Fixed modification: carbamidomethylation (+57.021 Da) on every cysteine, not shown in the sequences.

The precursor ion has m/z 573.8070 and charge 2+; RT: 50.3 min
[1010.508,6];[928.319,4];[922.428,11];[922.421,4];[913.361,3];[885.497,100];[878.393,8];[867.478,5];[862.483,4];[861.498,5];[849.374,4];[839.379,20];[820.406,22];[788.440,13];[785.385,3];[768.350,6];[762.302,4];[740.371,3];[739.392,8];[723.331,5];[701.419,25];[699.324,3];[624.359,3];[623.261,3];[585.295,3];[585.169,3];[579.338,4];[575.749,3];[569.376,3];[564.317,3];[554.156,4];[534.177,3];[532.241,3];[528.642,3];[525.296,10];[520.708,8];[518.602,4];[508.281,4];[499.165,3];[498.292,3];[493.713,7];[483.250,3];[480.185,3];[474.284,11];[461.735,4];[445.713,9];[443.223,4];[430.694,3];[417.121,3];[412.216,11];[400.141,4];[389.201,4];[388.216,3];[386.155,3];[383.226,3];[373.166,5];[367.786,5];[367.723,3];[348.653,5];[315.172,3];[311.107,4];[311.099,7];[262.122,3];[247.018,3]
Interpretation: FNPSLNIVDK
Probability correct: 0.99
PTMs: none
Formula: C52H83N13O16
Monoisotopic mass: 1145.6081 Da
Precursor mass error: -7.5 ppm
Explained intensity: 37%
Bonds covered: 5 of 9
Protein match: Palmitoyltransferase (ZDHHC13, A0A3Q1LVW6)
Species: Bos taurus
Precursor neutral mass: 1145.599 Da
Fragment annotation:
m/z 885.497: b(8)
m/z 701.419: y(6)
m/z 788.440: y(7)
m/z 412.216: internal NPSL
m/z 474.284: y(4)
m/z 867.478: b(8)-H2O
m/z 262.122: b(2)

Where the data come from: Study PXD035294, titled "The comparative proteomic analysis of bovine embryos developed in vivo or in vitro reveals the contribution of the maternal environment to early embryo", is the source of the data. Source organism: Bos taurus. Experimental condition: material: pool of 4 embryos; time: 4-6 cell stage. Enzyme used for proteolysis: trypsin. The instrument used was timsTOF.